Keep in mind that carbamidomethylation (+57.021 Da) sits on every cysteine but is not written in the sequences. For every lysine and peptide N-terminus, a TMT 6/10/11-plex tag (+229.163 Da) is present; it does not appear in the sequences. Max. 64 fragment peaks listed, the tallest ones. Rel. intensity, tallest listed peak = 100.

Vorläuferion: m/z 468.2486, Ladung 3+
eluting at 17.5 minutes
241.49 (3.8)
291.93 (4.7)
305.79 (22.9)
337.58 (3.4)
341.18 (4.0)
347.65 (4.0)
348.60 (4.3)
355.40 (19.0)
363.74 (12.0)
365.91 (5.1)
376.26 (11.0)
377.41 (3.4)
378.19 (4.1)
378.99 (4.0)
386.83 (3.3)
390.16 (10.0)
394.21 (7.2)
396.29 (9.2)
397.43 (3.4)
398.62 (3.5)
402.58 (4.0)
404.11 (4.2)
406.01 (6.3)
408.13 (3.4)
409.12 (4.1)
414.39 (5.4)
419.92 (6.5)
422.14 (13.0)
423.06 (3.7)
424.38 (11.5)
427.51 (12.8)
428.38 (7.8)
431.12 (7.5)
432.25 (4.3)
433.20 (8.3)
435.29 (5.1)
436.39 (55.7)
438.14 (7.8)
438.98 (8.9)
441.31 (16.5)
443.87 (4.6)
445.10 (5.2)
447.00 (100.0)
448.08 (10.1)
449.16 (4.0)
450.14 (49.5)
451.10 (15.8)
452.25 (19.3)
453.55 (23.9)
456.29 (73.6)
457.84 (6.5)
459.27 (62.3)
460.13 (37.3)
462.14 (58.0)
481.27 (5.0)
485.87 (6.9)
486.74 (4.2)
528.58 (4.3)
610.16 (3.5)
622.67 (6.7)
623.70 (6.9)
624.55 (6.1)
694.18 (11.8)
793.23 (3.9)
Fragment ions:
  694.18 y6
  462.14 y8^2
  481.27 b2
  305.79 b3^2
  355.40 b4^2
  390.16 b5-NH3^2 or b5-H2O^2
Best match: NHEVSM(ox)TALR (80%)
Neutral mass: 1401.724 Da

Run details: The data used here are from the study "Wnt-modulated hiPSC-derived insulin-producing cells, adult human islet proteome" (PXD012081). The material is from Homo sapiens. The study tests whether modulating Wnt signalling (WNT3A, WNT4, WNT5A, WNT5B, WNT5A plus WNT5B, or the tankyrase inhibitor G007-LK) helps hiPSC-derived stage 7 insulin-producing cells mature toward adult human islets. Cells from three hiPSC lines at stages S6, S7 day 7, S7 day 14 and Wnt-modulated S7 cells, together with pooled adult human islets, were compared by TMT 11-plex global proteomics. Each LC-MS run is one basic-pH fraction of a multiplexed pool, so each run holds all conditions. Sample details: run type: fraction series; material: hiPSC-derived pancreatic endocrine cells and adult pancreatic islets (mixed in TMT pool); extract: basic pH reversed-phase peptide fraction. Digestion was done with trypsin. The measurements used Orbitrap Fusion as the mass spectrometer and CID for fragmentation. Expect fragment mass errors of up to 0.5 m/z.